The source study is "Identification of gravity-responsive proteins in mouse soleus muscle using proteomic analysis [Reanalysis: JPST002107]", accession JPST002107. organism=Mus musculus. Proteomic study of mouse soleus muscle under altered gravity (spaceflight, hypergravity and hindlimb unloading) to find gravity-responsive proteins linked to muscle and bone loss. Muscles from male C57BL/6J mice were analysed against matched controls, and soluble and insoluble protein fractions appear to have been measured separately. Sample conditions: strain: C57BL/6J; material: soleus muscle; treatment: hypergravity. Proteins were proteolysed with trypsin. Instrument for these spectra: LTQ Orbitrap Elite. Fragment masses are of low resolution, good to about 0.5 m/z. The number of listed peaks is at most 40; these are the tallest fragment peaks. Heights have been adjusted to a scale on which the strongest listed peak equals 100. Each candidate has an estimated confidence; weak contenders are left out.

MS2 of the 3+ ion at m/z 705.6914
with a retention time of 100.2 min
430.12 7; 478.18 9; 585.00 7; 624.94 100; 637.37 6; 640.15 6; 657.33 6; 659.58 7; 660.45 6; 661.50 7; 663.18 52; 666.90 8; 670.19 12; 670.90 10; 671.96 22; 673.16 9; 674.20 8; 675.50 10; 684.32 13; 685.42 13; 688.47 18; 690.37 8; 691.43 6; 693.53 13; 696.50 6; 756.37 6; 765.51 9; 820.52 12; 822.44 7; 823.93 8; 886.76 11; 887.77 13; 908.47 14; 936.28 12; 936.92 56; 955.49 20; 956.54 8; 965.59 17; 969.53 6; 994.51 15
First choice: GADPEDVITGAFK(+57.02)VLDPEGK
ID confidence: long shot
Not ruled out: GADPEDVITGAFKVLD(+57.02)PEGK, long shot
Peak labels (best match): 430.12: y4, 478.18: b10 2+ or y13 3+, 624.94: y17 3+, 663.18: y18 3+, 670.90: b13-H2O 2+, 684.32: b7, 887.77: y16 2+, 936.92: y17 2+, 955.49: b10